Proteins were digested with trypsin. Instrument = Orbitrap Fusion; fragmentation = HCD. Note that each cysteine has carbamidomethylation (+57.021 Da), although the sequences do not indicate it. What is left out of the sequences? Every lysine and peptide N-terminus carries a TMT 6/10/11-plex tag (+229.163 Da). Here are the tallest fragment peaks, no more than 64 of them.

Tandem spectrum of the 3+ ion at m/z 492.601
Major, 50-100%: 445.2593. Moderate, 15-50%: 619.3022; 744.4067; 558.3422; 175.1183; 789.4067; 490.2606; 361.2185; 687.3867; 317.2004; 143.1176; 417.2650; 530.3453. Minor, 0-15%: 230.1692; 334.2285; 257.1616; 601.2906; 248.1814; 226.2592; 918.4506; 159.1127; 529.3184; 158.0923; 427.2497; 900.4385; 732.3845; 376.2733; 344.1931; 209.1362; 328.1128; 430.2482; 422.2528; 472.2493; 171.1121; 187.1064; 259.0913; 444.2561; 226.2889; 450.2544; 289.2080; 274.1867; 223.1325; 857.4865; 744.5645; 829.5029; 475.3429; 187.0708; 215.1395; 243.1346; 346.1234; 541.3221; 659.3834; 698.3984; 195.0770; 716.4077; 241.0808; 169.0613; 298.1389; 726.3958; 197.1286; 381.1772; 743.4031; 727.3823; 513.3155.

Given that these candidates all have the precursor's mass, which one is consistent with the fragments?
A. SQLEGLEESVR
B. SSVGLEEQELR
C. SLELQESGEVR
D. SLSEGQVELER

A (SQLEGLEESVR).

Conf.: very high
Peak identities:
* 175.1183 = y1
* 274.1867 = y2
* 361.2185 = y3
* 490.2606 = y4
* 619.3022 = y5
* 732.3845 = y6
* 789.4067 = y7
* 918.4506 = y8
* 317.2004 = b1
* 445.2593 = b2
* 558.3422 = b3
* 687.3867 = b4
* 744.4067 = b5
* 857.4865 = b6
* 158.0923 = y1-NH3
* 257.1616 = y2-NH3
* 344.1931 = y3-NH3
* 472.2493 = y4-H2O
* 601.2906 = y5-H2O
* 900.4385 = y8-H2O
* 427.2497 = b2-H2O
* 541.3221 = b3-NH3
* 726.3958 = b5-H2O
* 727.3823 = b5-NH3
* 289.2080 = a1
* 417.2650 = a2
* 530.3453 = a3
* 716.4077 = a5
* 143.1176 = int GL-CO
* 159.1127 = int SV-CO
* 169.0613 = int EG-H2O
* 171.1121 = int GL
* 187.0708 = int EG
* 187.1064 = int SV
* 215.1395 = int LE-CO
* 241.0808 = int EE-H2O
* 243.1346 = int LE
* 259.0913 = int EE
* 328.1128 = int EES-H2O
* 346.1234 = int EES
* 230.1692 = intact tag